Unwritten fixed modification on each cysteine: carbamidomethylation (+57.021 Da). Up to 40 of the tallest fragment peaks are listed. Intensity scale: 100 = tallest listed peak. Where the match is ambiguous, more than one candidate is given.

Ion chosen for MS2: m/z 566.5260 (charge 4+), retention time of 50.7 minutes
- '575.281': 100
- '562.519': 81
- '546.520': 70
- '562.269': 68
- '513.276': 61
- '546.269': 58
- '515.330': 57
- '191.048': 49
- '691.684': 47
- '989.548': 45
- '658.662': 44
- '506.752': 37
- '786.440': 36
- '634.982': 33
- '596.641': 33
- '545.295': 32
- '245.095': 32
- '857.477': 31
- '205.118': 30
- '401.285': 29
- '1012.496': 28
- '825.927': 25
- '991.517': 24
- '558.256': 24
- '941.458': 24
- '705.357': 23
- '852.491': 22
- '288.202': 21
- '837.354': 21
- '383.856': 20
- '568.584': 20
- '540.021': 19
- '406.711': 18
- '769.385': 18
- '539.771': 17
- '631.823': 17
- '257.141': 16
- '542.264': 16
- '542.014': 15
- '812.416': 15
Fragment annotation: b1 = 191.048; y2 = 288.202; y9^3 = 383.856; y3 = 401.285; y6^2 = 406.711; y8^2 = 506.752; y4 = 515.330; prec-NH3^4 = 562.269; prec-NH3^4 iso1 = 562.519; y9^2 = 575.281; y14^3 = 596.641; y10^2 = 631.823; y15^3 = 634.982; y16^3 = 658.662; y17^3 = 691.684; y11^2 = 705.357; y12^2 = 769.385; y6 = 812.416; y13^2 = 825.927; b7-NH3 = 837.354; y7 = 941.458; y8 = 1012.496
What it could be:
- [+43.0058]-M[+15.9949]VADHLQFLHAECHNIIR - 0.99
Modified residues: carbamylation on the N-terminus and oxidation on M1
Monoisotopic mass: 2262.0786 Da
Precursor error: -1.6 ppm
Bonds covered: 15 of 17
Protein's organism: Homo sapiens
Measured neutral mass: 2262.075 Da
Order taken from the database: C13-H14, I17-R18

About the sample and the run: Organism(s): Homo sapiens. Recorded for this sample: strain: BT-474; material: cultured breast cancer cells; extract: full proteome, hydrophilic strong anion exchange fractionation; fraction: 11. Peptides were produced with trypsin as the protease. Fragmentation technique: HCD.